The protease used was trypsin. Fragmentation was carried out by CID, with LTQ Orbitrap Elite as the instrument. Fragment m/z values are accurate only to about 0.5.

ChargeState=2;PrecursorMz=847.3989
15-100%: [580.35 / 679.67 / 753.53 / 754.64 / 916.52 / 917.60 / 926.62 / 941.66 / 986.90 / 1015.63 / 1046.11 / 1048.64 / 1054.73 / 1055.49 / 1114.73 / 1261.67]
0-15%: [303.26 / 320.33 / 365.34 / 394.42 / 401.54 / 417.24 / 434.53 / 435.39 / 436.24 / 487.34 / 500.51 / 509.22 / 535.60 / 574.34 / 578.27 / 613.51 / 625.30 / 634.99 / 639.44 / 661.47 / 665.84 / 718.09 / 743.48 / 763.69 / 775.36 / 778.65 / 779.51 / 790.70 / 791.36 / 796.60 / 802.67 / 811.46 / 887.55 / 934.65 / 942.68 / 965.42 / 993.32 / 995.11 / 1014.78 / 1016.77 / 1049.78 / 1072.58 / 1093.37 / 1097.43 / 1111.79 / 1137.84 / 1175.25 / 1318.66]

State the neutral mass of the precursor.
Neutral mass: 1692.783 Da; formula: (m/z − 1.00728) × 2.

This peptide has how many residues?
A total of 14 residues.

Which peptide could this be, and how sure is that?
DFLGFVVYPFDC(cam)SK
Est. probability: 0.99

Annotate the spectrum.
m/z 394.42: y3
m/z 509.22: y4
m/z 580.35: b5
m/z 639.44: y5-NH3
m/z 661.47: b6-H2O
m/z 679.67: b6
m/z 753.53: y6
m/z 754.64: y6+i
m/z 778.65: b7
m/z 779.51: b7+i
m/z 916.52: y7
m/z 917.60: y7+i
m/z 941.66: b8
m/z 942.68: b8+i
m/z 1015.63: y8
m/z 1016.77: y8+i
m/z 1114.73: y9
m/z 1261.67: y10
m/z 1318.66: y11

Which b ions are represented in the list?
b5, b6, b7 and b8.

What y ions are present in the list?
y3, y4, y6, y7, y8, y9, y10 and y11.

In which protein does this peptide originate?
Tequila, isoform G (teq, Q9VSU2), residues 1397 to 1410.